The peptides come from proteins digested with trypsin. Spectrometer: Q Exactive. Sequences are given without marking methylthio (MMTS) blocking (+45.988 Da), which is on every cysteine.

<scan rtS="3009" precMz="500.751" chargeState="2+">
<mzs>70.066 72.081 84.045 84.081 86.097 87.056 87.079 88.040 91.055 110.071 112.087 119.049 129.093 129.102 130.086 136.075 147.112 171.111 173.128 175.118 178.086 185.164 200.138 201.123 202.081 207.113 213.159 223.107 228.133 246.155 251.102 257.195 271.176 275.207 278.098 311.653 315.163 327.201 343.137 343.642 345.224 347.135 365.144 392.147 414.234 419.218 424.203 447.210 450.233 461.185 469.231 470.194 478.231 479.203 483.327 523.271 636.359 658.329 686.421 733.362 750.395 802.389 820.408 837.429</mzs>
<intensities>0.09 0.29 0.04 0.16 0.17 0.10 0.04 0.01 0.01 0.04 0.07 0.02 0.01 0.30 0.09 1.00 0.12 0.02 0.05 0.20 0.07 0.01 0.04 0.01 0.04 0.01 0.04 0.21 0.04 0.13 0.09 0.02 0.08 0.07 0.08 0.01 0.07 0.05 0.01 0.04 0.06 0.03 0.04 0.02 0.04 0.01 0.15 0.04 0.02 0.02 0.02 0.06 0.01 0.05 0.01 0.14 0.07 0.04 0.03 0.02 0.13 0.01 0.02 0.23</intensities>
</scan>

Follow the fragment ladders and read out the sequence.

Precursor m/z 500.751 at 2+ works out to 999.487 Da neutral mass.

y ladder as read from the C-terminus, with water plus a proton (19.018) as the base:
y1 147.112: +128.094 = K
y2 275.207: +128.095 = K
y3 424.203: +148.996 = C(+45.99)
y4 523.271: +99.068 = V
y5 636.359: +113.088 = L/I
y6 750.395: +114.036 = N
y7 837.429: +87.034 = S
Beyond the last y ion, up to the whole peptide (MH+): 163.07 = Y

b ladder as read from the N-terminus, with a proton (1.007) as the base:
b2 251.102: +250.095 = a gap consistent with S + Y
b3 365.144: +114.042 = N
b4 478.231: +113.087 = L/I

The matching sequence is YSNLVCKK, which has a calculated mass of 999.488 Da. These steps cannot tell L from I.

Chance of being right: 99%
Fragment annotation: 147.112 -> y1 | 275.207 -> y2 | 424.203 -> y3 | 523.271 -> y4 | 636.359 -> y5 | 750.395 -> y6 | 837.429 -> y7 | 419.218 -> y7^2 | 251.102 -> b2 | 365.144 -> b3 | 478.231 -> b4 | 129.102 -> y1-H2O | 130.086 -> y1-NH3 | 257.195 -> y2-H2O | 820.408 -> y7-NH3 | 347.135 -> b3-H2O | 223.107 -> a2 | 450.233 -> a4 | 185.164 -> int. LV-CO | 200.138 -> int. NL-CO | 202.081 -> int. SN | 213.159 -> int. LV | 228.133 -> int. NL | 278.098 -> int. CK | 315.163 -> int. SNL | 327.201 -> int. NLV | 414.234 -> int. SNLV | 72.081 -> immonium V | 84.081 -> immonium K-NH3 | 86.097 -> immonium L/I | 87.056 -> immonium N | 136.075 -> immonium Y